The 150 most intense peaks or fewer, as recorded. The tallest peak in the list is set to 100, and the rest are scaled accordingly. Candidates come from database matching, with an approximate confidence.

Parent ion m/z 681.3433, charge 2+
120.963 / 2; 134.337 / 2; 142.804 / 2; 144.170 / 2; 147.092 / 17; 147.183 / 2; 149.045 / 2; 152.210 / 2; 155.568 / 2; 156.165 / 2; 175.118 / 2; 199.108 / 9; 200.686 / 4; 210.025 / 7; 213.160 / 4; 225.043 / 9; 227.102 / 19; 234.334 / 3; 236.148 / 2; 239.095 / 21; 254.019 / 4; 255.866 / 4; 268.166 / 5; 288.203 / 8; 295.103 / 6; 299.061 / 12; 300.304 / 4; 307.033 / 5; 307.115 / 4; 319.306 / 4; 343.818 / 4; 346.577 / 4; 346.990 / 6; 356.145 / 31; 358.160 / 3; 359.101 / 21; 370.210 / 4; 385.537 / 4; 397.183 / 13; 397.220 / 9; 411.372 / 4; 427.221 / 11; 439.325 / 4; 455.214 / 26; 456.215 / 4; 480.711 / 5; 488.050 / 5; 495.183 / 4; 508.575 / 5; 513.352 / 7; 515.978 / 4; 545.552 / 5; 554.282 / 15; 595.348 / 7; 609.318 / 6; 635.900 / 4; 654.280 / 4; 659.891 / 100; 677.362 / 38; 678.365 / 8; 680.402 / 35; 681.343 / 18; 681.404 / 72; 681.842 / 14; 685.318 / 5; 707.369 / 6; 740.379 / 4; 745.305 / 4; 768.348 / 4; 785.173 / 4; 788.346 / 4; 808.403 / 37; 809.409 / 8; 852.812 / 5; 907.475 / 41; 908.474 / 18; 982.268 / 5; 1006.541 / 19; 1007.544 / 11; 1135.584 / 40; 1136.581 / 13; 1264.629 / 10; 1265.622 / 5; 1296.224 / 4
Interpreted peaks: 175.12 = y1, 199.11 = a2, 227.10 = b2, 288.20 = y2, 356.15 = b3, 358.16 = int(EEV), 427.22 = a4, 455.21 = b4, 456.22 = b4 iso1, 554.28 = b5, 677.36 = y5, 678.37 = y5 iso1, 681.34 = p^2+, 681.84 = p^2+ iso1, 685.32 = b6, 808.40 = y6, 809.41 = y6 iso1, 907.48 = y7, 908.47 = y7 iso1, 1006.54 = y8, 1007.54 = y8 iso1, 1135.58 = y9, 1136.58 = y9 iso1, 1264.63 = y10, 1265.62 = y10 iso1
Call: PEEVVMPYELR (prob. 0.99)
Mods: none; Elemental formula: C61H96N14O19S; Error: +1.7 ppm; Intensity explained: 45%; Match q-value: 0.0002; Protein match: Uncharacterized protein (cbdbA59, A0A916KL87); Taxon: Dehalococcoides mccartyi; Neutral mass: 1360.672 Da

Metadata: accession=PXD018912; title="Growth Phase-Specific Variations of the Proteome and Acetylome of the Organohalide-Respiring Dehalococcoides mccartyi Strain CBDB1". Taxonomy: Dehalococcoides mccartyi CBDB1. Urea lysis with freeze/thaw and sonication, DTT/IAA, trypsin digestion, C18 desalting; acetyl-lysine peptides enriched with PTMScan antibody beads; nanoLC C18 100 min gradient, Orbitrap Fusion or Q Exactive HF, HCD data-dependent acquisition. Experimental condition: strain: CBDB1; material: cells; medium: carbonate-buffered synthetic medium with acetate, hydrogen and 1,2,3-trichlorobenzene. Protein cleavage by trypsin.